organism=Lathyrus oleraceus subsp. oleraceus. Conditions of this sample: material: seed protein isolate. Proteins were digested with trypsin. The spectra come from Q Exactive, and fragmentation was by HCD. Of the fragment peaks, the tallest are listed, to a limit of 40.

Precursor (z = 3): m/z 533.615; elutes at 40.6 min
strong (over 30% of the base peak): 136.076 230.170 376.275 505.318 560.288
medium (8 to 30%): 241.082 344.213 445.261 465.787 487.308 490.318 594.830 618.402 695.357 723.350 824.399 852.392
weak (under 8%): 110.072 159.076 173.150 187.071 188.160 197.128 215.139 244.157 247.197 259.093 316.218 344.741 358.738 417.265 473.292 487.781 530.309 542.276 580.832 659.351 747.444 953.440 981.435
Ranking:
  (tmt)-NTDYEEIEK(tmt) [99%]
Modifications: a TMT 6/10/11-plex tag on the N-terminus and a TMT 6/10/11-plex tag on K9 | Explained intensity: 79% | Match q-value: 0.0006 | Precursor neutral mass: 1597.823 Da | Order not fixed by the main ion series: none
Peaks accounted for: 376.275 = y1, 505.318 = y2, 618.402 = y3, 747.444 = y4, 344.213 = b1, 445.261 = b2, 560.288 = b3, 723.350 = b4, 852.392 = b5, 981.435 = b6, 487.308 = y2-H2O, 244.157 = y2-H2O²⁺, 542.276 = b3-H2O, 316.218 = a1, 417.265 = a2, 695.357 = a4, 824.399 = a5, 953.440 = a6, 241.082 = EE-H2O internal, 259.093 = EE internal, 136.076 = Imm-Y, 230.170 = whole tag